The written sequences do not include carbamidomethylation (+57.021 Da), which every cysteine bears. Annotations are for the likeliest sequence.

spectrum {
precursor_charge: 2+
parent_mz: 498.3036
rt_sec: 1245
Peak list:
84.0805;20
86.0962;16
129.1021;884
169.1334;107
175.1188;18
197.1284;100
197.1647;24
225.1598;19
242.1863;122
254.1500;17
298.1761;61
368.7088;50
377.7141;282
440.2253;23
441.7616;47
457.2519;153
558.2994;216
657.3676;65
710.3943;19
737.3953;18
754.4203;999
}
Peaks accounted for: 754.4203 y7; 377.7141 y7++; 558.2994 y5; 457.2519 y4; 242.1863 b2; 169.1334 int. PV-CO; 197.1284 int. PV; 657.3676 y6; 298.1761 int. PVT; 368.7088 y7-H2O++; 441.7616 y8++; 440.2253 y4-NH3; 84.0805 imm(K-NH3); 225.1598 b2-NH3; 175.1188 y1; 737.3953 y7-NH3; 86.0962 imm(L/I)
Best candidate: LKPVTPGQR (confident)
Calculated mass: 994.5924 Da
Precursor mass error: +0.3 ppm
Backbone bonds with an ion: 6 of 8
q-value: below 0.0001
Source protein: Large ribosomal subunit protein uL2 (rplB, A0A0S3UJG9)
Residues: 6-14
Species: Prevotella intermedia
Precursor neutral mass: 994.593 Da

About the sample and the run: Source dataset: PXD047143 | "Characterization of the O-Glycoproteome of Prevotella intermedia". This sample is of Prevotella intermedia ATCC 25611 = DSM 20706 origin. Sample details: strain: ATCC 25611. The protease used was trypsin. Acquisition was done on Orbitrap Fusion Lumos.